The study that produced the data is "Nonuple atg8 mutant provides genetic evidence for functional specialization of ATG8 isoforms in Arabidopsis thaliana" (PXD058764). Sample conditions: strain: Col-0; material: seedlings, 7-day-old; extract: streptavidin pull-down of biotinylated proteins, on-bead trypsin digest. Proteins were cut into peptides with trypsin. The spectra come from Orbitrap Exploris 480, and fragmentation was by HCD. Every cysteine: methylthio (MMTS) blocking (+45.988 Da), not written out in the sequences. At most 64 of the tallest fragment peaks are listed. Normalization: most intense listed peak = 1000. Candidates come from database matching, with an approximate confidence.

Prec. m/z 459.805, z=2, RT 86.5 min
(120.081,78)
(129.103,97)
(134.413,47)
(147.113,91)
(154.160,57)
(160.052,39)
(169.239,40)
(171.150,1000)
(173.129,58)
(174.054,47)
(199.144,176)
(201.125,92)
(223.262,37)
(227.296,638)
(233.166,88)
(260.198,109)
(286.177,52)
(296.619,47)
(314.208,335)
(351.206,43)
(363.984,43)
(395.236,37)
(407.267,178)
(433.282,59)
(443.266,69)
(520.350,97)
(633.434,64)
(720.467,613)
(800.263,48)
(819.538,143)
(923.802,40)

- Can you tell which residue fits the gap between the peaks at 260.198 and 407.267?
  Measured gap 147.069 versus residue mass 147.068: a match to phenylalanine (F).

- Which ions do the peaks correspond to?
  147.113: y1 +K | 260.198: y2 +I | 407.267: y3 +F | 520.350: y4 +L | 633.434: y5 +L | 720.467: y6 +S | 819.538: y7 +V | 199.144: b2 +VV | 286.177: b3 +S | 129.103: y1-H2O | 171.150: a2 | 173.129: int. SL-CO | 201.125: int. SL | 314.208: int. SLL | 120.081: immonium F

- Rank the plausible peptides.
  VVSLLFIK (0.99)

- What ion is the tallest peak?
  The annotation at m/z 171.150 is a2, which stands for the first 2 residues (VV), charge 1+, minus CO.

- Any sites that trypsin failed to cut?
  No missed sites.